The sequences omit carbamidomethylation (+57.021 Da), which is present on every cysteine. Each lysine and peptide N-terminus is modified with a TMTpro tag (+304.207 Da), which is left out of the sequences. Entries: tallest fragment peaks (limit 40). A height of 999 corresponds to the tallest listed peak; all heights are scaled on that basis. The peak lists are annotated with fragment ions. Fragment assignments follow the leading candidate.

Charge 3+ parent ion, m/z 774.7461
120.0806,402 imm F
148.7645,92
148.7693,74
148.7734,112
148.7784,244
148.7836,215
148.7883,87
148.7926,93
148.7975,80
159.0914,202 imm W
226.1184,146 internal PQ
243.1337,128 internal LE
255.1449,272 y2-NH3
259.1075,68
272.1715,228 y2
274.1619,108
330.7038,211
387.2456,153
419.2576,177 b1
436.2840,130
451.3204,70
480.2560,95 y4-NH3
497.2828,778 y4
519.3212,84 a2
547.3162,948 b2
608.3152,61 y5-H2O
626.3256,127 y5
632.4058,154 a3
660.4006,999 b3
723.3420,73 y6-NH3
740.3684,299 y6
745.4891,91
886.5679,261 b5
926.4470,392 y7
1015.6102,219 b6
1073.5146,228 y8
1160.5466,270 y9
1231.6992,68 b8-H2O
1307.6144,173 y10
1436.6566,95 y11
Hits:
1. NQLLLEFSFWNEPQPR | 99%
Molecular formula: C102[13C]7H161N25[15N]2O29
Precursor mass error: +1.5 ppm
Intensity explained: 79%
Protein: Protein NipSnap homolog 1 (NIPSNAP1, Q9BPW8)
Location: 164-179
Observed mass: 2321.216 Da
Stretches of unproven order: P13-Q14, P15-R16

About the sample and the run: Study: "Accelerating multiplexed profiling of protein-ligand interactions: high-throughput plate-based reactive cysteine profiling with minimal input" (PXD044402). Sampled organism(s): Homo sapiens. Conditions of this sample: strain: HEK293T; material: cell lysate; extract: DBIA-labelled cysteine peptides, streptavidin enrichment. Proteins were cut into peptides with trypsin. Instrument used: Orbitrap Eclipse. Fragmentation used: HCD.